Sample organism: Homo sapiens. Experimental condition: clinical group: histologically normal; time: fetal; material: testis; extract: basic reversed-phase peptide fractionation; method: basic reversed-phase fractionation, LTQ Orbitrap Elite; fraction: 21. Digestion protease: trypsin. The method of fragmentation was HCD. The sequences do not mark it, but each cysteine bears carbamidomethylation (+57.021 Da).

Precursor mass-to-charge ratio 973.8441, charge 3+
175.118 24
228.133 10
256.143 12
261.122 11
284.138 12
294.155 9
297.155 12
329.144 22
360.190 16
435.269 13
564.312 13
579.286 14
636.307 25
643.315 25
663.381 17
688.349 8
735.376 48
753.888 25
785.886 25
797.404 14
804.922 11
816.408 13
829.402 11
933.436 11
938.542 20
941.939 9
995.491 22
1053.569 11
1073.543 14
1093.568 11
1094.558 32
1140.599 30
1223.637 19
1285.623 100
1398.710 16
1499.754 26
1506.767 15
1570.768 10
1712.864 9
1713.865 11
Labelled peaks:
175.118 y1+ +R
688.349 y5+
816.408 y6+ +Q
1073.543 y8+ +EK
1285.623 y10+ +PD
643.315 y10++
1398.710 y11+ +L
1499.754 y12+ +T
1712.864 y14+ +NV
329.144 b3+ +[+43.0058]-GID
579.286 b5+ +IH
636.307 b6+ +G
735.376 b7+ +V
995.491 b9+ +PY
1094.558 b10+ +V
228.133 internal IN
261.122 internal PY
294.155 internal HGV
360.190 internal VPY
1713.865 y14+ iso1
Possible sequences:
1. [+43.0058]-GIDIHGVPYVINVTLPDEKQNYVHR (0.99)
Calculated monoisotopic mass: 2918.5039 Da; Error: +2.3 ppm; Bonds covered: 14 of 24; Organism: Homo sapiens; Measured neutral mass: 2918.510 Da